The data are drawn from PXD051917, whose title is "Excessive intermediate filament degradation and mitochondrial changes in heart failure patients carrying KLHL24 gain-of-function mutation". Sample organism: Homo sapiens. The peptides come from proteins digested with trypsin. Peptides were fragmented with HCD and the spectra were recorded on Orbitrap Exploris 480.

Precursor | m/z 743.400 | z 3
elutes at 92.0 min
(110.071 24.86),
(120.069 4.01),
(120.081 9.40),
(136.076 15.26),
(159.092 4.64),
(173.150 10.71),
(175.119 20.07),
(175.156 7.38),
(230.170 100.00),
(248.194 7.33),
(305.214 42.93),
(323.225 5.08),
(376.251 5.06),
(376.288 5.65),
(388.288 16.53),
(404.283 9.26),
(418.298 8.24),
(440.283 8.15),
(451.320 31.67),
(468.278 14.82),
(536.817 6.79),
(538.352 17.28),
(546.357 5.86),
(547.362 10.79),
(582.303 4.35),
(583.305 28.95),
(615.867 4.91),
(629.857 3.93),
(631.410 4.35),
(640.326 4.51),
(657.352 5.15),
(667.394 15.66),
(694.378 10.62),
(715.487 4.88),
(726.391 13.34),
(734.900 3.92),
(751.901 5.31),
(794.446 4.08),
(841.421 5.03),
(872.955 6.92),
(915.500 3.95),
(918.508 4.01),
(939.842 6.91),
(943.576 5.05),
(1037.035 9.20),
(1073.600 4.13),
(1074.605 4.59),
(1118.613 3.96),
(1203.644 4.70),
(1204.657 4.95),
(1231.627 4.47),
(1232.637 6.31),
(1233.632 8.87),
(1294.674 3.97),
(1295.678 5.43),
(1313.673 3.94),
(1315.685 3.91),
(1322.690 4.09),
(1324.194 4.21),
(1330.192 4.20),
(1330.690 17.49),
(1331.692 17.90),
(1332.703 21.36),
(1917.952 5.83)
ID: (+304.21)-VTGYDK(+304.21)DDYLFQR, highly likely, 90%
Elemental formula: C89[13C]14H156N20[15N]4O30
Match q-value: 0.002
Peaks accounted for:
immonium F 120.081
immonium Y 136.076
y1+ 175.119
tag ion 305.214
a1+ 376.288
b1+ 404.283
y5+ 726.391
b8++ 751.901
y6+ 841.421